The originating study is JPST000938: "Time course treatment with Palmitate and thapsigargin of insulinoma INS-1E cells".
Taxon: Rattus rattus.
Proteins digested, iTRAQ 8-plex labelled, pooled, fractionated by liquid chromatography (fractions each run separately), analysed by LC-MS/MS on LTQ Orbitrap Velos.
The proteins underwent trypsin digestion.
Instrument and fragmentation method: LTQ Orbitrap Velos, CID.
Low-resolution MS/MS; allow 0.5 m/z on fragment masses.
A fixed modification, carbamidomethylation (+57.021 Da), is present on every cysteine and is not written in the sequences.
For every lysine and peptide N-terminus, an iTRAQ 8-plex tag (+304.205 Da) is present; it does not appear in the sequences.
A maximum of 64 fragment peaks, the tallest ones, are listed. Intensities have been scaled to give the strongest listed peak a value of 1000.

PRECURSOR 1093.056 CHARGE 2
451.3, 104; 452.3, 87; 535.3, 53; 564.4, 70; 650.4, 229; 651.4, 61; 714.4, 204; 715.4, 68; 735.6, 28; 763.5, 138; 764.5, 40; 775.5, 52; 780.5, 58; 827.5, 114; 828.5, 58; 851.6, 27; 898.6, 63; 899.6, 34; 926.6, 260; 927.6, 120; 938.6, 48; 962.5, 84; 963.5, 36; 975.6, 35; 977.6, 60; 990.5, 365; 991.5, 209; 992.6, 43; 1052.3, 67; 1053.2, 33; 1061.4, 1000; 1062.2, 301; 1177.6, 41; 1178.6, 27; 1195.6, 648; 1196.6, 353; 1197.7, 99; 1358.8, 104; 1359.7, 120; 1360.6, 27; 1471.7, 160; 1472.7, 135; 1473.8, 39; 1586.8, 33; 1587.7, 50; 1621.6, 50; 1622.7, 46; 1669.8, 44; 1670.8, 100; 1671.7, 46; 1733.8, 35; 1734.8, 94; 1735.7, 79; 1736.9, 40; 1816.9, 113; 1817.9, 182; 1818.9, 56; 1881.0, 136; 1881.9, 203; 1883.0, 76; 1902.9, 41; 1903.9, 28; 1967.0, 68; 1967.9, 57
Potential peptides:
1. FM[Oxidation]DLYPCSASELK [0.99]
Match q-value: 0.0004 | Protein match: Cleavage stimulation factor subunit 3 (Cstf3, F1M4W7) | Measured neutral mass: 2184.097 Da | Order not fixed by the main ion series: P6-C7, S10-E11
Matched peaks: 451.3 -> y_1, 564.4 -> y_2, 780.5 -> y_4, 851.6 -> y_5, 938.6 -> y_6, 1195.6 -> y_8, 1358.8 -> y_9, 1471.7 -> y_10, 1586.8 -> y_11, 1733.8 -> y_12, 452.3 -> b_1, 714.4 -> b_3, 827.5 -> b_4, 990.5 -> b_5, 1621.6 -> b_11, 1734.8 -> b_12, 763.5 -> y_4-NH3, 1177.6 -> y_8-H2O, 962.5 -> a_5, 715.4 -> b_3 isotope, 764.5 -> y_4-NH3 isotope, 828.5 -> b_4 isotope, 991.5 -> b_5 isotope, 1196.6 -> y_8 isotope, 1472.7 -> y_10 isotope, 1622.7 -> b_11 isotope, 1735.7 -> b_12 isotope